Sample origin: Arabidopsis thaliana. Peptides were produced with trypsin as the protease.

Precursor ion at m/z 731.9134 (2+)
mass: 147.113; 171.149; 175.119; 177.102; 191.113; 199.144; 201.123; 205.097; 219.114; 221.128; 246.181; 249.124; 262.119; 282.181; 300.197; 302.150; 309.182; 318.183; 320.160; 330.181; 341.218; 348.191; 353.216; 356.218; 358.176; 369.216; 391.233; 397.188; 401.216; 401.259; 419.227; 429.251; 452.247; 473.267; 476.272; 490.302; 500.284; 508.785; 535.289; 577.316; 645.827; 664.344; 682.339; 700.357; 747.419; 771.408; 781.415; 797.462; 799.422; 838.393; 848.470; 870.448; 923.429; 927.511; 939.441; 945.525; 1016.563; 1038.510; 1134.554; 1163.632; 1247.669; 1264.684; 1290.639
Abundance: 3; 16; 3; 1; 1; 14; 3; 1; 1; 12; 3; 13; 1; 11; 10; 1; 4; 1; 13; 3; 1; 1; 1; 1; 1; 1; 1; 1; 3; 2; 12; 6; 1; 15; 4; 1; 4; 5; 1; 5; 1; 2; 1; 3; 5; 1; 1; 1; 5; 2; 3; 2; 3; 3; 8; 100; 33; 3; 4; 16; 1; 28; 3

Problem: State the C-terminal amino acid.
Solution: K = lysine.

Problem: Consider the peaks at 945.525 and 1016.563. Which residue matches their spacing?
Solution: Observed difference: 71.038. Matching residue: alanine (A). Residue mass: 71.037.

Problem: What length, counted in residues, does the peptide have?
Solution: Its length is 14 residues.

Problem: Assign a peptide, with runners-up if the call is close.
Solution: VVTFAPTGLTTEVK [almost certain, 99%]

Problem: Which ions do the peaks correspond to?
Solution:
y1	147.113
y2	246.181
y4	476.272
y5	577.316
y7	747.419
y8	848.470
y9	945.525
y9++	473.267
y10	1016.563
y10++	508.785
y11	1163.632
y12	1264.684
b2	199.144
y9-H2O	927.511
b3-H2O	282.181
b4-H2O	429.251
b5-H2O	500.284
a2	171.149
VT internal	201.123
FA internal	219.114
TF-CO internal	221.128
TF internal	249.124
TFA-H2O internal	302.150
TFA internal	320.160
VTF-H2O internal	330.181
VTF internal	348.191
PTGL internal	369.216
VTFA internal	419.227